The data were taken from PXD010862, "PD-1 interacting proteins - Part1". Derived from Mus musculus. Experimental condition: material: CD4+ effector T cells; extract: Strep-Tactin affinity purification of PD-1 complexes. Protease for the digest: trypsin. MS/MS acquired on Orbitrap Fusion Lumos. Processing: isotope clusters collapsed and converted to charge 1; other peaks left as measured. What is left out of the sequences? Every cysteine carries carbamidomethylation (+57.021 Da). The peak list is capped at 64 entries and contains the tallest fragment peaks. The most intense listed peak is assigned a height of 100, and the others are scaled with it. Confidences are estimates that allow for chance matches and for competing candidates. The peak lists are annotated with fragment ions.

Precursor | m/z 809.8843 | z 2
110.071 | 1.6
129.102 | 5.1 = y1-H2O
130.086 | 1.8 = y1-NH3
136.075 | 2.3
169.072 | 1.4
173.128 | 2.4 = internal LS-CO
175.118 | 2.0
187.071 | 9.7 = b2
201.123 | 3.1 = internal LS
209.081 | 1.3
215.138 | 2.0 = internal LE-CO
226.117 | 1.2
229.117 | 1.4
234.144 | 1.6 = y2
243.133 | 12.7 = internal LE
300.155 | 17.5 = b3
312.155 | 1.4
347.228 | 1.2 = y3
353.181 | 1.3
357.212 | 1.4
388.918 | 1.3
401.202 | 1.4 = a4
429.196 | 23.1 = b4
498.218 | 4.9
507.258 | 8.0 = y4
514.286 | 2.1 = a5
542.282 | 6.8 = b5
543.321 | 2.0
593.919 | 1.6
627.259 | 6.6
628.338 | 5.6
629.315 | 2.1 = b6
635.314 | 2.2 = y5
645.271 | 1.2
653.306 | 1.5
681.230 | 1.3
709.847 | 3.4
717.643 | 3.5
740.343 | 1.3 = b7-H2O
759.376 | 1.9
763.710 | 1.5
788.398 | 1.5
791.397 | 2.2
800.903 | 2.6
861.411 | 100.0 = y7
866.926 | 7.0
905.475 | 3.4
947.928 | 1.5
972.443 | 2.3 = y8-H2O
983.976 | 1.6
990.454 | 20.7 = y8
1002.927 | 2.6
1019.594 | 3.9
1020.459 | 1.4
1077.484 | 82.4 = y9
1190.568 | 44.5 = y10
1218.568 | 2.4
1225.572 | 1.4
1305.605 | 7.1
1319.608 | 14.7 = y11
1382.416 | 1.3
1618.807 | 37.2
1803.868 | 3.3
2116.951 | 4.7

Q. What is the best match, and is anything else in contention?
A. DALELSEPEQCLSK (99%)

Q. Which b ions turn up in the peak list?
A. b2, b3, b4, b5 and b6.

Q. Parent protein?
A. ArhGAP9 (Arhgap9, Q1HDU4), residues 554 to 567.

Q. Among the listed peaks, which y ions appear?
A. y2, y3, y4, y5, y7, y8, y9, y10 and y11.

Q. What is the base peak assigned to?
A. m/z 861.411 = y7; the last 7 residues (PEQCLSK), charge 1+.